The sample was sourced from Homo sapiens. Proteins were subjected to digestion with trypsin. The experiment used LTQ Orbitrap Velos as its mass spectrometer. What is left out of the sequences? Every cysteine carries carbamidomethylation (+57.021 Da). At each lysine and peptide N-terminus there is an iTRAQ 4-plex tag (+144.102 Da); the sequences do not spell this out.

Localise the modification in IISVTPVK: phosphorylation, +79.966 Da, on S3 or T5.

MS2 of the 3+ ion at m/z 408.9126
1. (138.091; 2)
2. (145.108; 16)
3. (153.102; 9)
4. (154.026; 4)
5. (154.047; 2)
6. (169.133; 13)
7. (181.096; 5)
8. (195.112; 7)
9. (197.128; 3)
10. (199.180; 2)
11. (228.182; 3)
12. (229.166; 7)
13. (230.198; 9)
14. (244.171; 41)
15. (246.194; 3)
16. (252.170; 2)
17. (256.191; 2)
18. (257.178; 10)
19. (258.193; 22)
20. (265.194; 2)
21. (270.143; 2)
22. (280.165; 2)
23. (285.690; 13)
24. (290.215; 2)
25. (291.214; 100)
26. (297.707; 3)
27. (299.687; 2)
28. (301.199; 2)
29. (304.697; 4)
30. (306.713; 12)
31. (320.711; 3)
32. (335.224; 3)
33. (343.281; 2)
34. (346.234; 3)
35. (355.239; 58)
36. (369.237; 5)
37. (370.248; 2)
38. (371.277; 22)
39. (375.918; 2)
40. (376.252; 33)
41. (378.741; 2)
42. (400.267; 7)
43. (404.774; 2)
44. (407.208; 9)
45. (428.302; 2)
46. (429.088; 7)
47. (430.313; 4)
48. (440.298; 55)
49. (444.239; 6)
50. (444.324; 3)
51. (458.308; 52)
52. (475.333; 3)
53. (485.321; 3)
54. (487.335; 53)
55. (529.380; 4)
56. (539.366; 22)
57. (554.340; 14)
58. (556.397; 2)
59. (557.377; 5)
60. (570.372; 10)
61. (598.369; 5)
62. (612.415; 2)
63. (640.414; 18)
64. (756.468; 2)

b3 at 458.308 and b4 at 557.377 can be explained by T5 but not by S3. The modification resides on T5; written in full, IISVT[+79.9663]PVK.

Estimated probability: 95%
Matched peaks:
291.21 y1
487.34 y3
244.17 y3++
258.19 b1
371.28 b2
458.31 b3
557.38 b4
570.37 y4-H3PO4
285.69 y4-H3PO4++
335.22 y5-H3PO4++
756.47 y6-H3PO4
378.74 y6-H3PO4++
440.30 b3-H2O
539.37 b4-H2O
640.41 b5-H3PO4
230.20 a1
343.28 a2
430.31 a3
529.38 a4
376.25 p-H3PO4+++
169.13 internal-PV-CO
197.13 internal-PV
145.11 whole tag